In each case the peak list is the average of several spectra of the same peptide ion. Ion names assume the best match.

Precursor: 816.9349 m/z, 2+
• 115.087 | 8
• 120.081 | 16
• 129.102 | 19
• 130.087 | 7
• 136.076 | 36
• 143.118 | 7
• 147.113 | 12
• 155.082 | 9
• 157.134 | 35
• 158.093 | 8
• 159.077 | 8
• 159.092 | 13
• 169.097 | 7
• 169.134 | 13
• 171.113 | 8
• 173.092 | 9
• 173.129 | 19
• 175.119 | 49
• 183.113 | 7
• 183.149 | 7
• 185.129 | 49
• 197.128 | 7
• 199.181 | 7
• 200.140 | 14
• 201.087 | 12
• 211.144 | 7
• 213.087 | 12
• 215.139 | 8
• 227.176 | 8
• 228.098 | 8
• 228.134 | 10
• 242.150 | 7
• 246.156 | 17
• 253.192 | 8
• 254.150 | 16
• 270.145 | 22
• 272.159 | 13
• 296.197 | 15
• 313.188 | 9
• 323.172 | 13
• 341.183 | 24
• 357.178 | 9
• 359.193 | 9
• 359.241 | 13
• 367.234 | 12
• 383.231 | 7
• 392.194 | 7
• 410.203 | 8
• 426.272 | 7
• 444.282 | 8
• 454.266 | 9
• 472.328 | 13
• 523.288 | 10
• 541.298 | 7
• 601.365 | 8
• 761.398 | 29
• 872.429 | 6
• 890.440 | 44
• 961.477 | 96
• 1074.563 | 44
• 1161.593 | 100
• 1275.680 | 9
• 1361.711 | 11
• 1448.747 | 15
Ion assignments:
y1 +R 175.119
y2 +A 246.156
y3 +L 359.241
y4 +L 472.328
y5 +E 601.365
y6 +C[Carbamidomethyl] 761.398
y7 +E 890.440
y8 +A 961.477
y9 +L 1074.563
y10 +S 1161.593
y12 +SL 1361.711
y13 +S 1448.747
b2 +LA 185.129
b3 +S 272.159
b4 +S 359.193
y1-NH3 158.093
y7-H2O 872.429
b3-H2O 254.150
b4-H2O 341.183
b5-H2O 454.266
b6-H2O 541.298
a2 157.134
AS internal 159.077
AE-CO internal 173.092
LL-CO internal 199.181
AE internal 201.087
LL internal 227.176
Putative peptide: LASSLSLAEC[Carbamidomethyl]ELLAR [near certain, 99%]
Modified residues: carbamidomethylation on C10
Formula: C69H121N19O24S
Theoretical neutral mass: 1631.8553 Da
Share of listed intensity explained: 62%
Backbone bonds with an ion: 13 of 14
Source protein: Formamidopyrimidine-DNA glycosylase (mutM, P05523)
Order taken from the database: L1-A2

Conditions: The sample was obtained from Escherichia coli. Fragmentation used: HCD.